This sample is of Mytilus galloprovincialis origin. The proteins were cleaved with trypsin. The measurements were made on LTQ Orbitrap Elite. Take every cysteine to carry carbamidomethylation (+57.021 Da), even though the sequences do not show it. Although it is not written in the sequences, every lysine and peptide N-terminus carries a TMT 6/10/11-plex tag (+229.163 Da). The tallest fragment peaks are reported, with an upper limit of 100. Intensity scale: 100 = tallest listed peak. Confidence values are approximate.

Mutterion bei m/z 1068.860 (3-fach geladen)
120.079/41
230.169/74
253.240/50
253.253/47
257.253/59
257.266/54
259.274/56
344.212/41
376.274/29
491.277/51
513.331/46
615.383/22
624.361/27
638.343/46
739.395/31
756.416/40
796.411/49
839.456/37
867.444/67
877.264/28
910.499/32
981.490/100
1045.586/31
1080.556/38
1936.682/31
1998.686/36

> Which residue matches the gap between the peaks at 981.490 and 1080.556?
Between the peaks lies a gap of 99.066, matching valine (V), for which the residue mass is 99.068.

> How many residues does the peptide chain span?
Residues: 23.

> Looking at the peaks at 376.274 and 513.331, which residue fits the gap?
The gap amounts to 137.057; the matching residue is histidine (H) at residue mass 137.059.

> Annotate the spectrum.
376.274 [y1 +K]; 513.331 [y2 +H]; 756.416 [y4 +DQ]; 344.212 [b1 +N]; 491.277 [b2 +F]; 638.343 [b3 +F]; 739.395 [b4 +T]; 796.411 [b5 +G]; 867.444 [b6 +A]; 981.490 [b7 +N]; 1080.556 [b8 +V]; 624.361 [y3-NH3]; 839.456 [a6]; 120.079 [imm F]; 230.169 [whole tag]

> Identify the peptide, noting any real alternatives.
#1 NFFTGANVTVCDFPMYELLDQHK (prob. 99%)

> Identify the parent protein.
glutathione transferase (MGAL_10B052408, A0A8B6CC47), residues 145 to 167.